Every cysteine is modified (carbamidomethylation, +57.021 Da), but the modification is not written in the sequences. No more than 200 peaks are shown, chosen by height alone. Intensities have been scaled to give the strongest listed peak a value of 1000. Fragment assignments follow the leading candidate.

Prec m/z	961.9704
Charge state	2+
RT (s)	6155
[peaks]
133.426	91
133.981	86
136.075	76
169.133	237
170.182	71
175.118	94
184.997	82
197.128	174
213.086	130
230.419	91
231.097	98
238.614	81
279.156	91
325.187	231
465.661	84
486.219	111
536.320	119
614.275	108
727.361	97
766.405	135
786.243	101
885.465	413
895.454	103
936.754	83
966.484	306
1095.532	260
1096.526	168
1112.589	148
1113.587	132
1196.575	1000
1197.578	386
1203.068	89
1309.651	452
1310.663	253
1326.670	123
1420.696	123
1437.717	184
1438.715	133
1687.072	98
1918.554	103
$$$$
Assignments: 175.118 (y1), 536.320 (y4), 766.405 (y6), 895.454 (y7), 966.484 (y8), 1095.532 (y9), 1196.575 (y10), 1309.651 (y11), 1437.717 (y12), 486.219 (b5), 614.275 (b6), 727.361 (b7), 1420.696 (y12-NH3), 169.133 (int(PV-CO)), 197.128 (int(PV)), 213.086 (int(DP)), 231.097 (int(TE)), 325.187 (int(PVQ)), 136.075 (imm. Y), 1096.526 (y9 M+1), 1197.578 (y10 M+1), 1310.663 (y11 M+1), 1438.715 (y12 M+1)
Suggested sequence: SSDPVQLTEAETEYVVR (very strong, 99%)
Modified residues: none; Formula: C82H131N21O32; Monoisotopic mass: 1921.9269 Da; Bonds covered: 9 of 16; Protein: Coatomer subunit gamma (COPG2, A0A671Z1E9); Position in protein: 632-648; Taxon: Sparus aurata; Neutral mass: 1921.926 Da; Order not shown by the fragments: S1-V5, T12-E13, Y14-V16

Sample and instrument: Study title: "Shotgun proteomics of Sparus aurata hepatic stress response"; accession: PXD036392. The sample analysed here came from Sparus aurata. Experimental condition: material: liver; trial: overcrowding; time: 54 days. Cleaved with trypsin. Source instrument: Q Exactive.